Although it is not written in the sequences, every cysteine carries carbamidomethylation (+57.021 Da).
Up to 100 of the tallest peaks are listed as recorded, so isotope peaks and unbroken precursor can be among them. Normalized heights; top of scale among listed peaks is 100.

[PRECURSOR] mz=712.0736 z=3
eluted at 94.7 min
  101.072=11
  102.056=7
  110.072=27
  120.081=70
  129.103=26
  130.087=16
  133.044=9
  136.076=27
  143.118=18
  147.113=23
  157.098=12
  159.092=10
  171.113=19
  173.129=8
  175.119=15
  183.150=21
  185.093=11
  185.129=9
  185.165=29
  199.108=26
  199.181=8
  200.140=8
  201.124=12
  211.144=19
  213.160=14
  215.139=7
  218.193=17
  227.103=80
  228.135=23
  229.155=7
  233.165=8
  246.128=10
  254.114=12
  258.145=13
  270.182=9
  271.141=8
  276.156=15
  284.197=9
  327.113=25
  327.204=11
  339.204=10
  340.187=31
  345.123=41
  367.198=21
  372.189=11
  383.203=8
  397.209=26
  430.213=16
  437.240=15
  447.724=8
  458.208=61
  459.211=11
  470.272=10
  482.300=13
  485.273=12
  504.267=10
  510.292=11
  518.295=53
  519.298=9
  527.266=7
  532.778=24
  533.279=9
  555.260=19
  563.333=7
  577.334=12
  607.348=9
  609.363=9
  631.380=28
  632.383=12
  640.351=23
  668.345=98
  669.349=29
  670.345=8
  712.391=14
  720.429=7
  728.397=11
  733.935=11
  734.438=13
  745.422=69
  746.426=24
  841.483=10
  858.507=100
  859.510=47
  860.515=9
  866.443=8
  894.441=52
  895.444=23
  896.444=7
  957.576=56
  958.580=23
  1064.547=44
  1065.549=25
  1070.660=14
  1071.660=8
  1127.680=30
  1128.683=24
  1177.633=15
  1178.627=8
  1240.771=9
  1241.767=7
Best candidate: PSCLPLPELGLVLNLK[+114.0429]EK
Confidence in the match: 99%
Next best: none found
Modified residues: a diglycine remnant of ubiquitin on K16; Calculated monoisotopic mass: 2133.1868 Da; Mass error: +5.7 ppm; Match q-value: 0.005; Organism: Homo sapiens; Neutral mass: 2133.199 Da
Labelled peaks:
102.056 imm. E
129.103 y1-H2O
130.087 y1-NH3
133.044 imm. C(cam)
143.118 LG-CO internal
147.113 y1
157.098 a2
171.113 LG internal
183.150 LP-CO internal
185.093 b2
185.165 LV-CO internal
199.108 PE-CO internal
200.140 LN-CO internal
211.144 LP internal
213.160 LV internal
227.103 PE internal
228.135 LN internal
258.145 y2-H2O
270.182 GLV internal
276.156 y2
284.197 LGL internal
327.113 b3-H2O
327.204 VLN internal
340.187 LPE internal
345.123 b3
372.189 K[+114.0429]E internal
397.209 PELG internal
430.213 a4
437.240 PLPE internal
458.208 b4
459.211 b4+i
470.272 NLK[+114.0429] internal
485.273 LK[+114.0429]E internal
510.292 PELGL internal
518.295 y3
519.298 y3+i
527.266 a5
555.260 b5
607.348 PLPELG internal
609.363 PELGLV internal
631.380 y4
632.383 y4+i
640.351 a6
668.345 b6
669.349 b6+i
728.397 y5-NH3
733.935 y12^2
734.438 y12^2+i
745.422 y5
746.426 y5+i
841.483 y6-NH3
858.507 y6
859.510 y6+i
860.515 y6+2i
866.443 a8
894.441 b8
895.444 b8+i
896.444 b8+2i
957.576 y7
958.580 y7+i
1064.547 b10
1065.549 b10+i
1070.660 y8
1071.660 y8+i
1127.680 y9
1128.683 y9+i
1177.633 b11
1178.627 b11+i
1240.771 y10
1241.767 y10+i

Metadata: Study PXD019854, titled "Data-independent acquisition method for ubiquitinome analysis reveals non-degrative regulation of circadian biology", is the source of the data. The sample was obtained from Homo sapiens. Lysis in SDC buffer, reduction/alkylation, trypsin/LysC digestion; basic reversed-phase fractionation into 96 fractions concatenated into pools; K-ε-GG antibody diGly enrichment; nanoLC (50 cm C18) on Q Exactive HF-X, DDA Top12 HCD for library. Sample conditions: strain: U2OS; material: cells; treatment: MG132 (proteasome inhibitor); dose: 10 µM; time: 4 h; medium: DMEM with 10% fetal bovine serum; extract: diGly (K-ε-GG) antibody enrichment; fraction: pool P1. Digestion protease: trypsin. The fragmentation method was HCD.